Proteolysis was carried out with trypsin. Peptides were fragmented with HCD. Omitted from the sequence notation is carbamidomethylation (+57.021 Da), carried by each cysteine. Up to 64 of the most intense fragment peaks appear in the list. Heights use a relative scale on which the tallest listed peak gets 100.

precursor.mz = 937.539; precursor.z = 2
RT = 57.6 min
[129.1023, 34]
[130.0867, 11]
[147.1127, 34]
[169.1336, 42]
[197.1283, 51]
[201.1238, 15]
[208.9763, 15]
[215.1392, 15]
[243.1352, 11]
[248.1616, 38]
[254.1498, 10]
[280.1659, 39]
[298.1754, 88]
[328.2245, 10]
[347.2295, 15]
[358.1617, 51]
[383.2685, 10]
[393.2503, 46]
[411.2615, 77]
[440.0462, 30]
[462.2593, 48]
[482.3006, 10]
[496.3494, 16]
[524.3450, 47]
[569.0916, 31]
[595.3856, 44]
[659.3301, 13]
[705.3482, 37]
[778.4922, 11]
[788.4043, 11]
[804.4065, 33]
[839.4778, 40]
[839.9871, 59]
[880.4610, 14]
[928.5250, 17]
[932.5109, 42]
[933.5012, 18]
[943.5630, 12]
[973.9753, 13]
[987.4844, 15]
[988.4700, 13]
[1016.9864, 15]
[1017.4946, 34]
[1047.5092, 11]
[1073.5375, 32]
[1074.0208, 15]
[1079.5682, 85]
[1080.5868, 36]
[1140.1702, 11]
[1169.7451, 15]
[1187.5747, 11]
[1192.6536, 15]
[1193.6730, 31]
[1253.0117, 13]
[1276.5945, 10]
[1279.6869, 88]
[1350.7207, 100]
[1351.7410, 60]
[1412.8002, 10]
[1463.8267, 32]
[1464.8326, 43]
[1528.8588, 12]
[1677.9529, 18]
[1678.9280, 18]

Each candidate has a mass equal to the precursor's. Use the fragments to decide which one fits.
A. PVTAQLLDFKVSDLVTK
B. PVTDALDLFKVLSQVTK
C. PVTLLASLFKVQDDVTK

Answer: C

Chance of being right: 99%
Peak identities: 129.1023 y1-H2O; 130.0867 y1-NH3; 147.1127 y1; 169.1336 a2; 197.1283 b2; 201.1238 internal VT; 215.1392 internal TL; 248.1616 y2; 280.1659 b3-H2O; 298.1754 b3; 328.2245 internal TLL; 347.2295 y3; 383.2685 a4; 393.2503 b4-H2O; 411.2615 b4; 462.2593 y4; 496.3494 a5; 524.3450 b5; 595.3856 b6; 705.3482 y6; 804.4065 y7; 839.4778 y15²⁺; 839.9871 y15²⁺ M+1; 928.5250 precursor-H2O²⁺; 932.5109 y8; 1079.5682 y9; 1169.7451 b11; 1192.6536 y10; 1279.6869 y11; 1350.7207 y12; 1412.8002 b13; 1463.8267 y13; 1464.8326 y13 M+1; 1677.9529 y15